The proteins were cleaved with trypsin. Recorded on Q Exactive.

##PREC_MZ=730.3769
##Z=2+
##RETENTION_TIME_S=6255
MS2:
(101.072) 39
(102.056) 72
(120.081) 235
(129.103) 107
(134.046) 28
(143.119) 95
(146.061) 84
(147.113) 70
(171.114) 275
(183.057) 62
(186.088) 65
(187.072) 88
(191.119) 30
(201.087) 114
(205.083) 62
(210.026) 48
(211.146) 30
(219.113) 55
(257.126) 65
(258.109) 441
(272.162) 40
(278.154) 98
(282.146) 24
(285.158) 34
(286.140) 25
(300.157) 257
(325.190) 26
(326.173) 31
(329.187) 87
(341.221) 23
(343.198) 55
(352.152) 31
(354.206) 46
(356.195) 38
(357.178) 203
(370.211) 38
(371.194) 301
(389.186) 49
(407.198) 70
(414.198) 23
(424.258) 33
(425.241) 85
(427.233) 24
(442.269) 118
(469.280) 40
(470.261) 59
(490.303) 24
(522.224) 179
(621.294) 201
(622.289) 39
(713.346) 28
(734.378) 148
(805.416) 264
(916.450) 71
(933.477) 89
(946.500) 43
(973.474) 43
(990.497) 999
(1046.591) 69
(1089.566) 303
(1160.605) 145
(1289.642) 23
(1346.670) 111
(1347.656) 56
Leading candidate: IGEAVGQAIVDEMK
How sure: 99%
Other candidates: none
Chemical formula: C62H106N16O22S; Calculated monoisotopic mass: 1458.7388 Da; Precursor mass error: +0.3 ppm; Intensity explained: 80%; Bonds covered: 13 of 13; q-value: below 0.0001; Order not fixed by the main ion series: none
Interpreted peaks:
- y1, 147.113
- y2, 278.154
- y3, 407.198
- y4, 522.224
- y5, 621.294
- y6, 734.378
- y7, 805.416
- y8, 933.477
- y9, 990.497
- y10, 1089.566
- y11, 1160.605
- y12, 1289.642
- y13, 1346.670
- b2, 171.114
- b3, 300.157
- b4, 371.194
- b5, 470.261
- y1-H2O, 129.103
- y3-H2O, 389.186
- y8-NH3, 916.450
- y9-NH3, 973.474
- b3-H2O, 282.146
- a2, 143.119
- a3, 272.162
- a4, 343.198
- a5, 442.269
- GQ internal, 186.088
- GE internal, 187.072
- EA internal, 201.087
- GQA internal, 257.126
- GEA internal, 258.109
- VGQ internal, 285.158
- AVGQ internal, 356.195
- GEAV internal, 357.178
- GQAI internal, 370.211
- imm(Q), 101.072
- imm(E), 102.056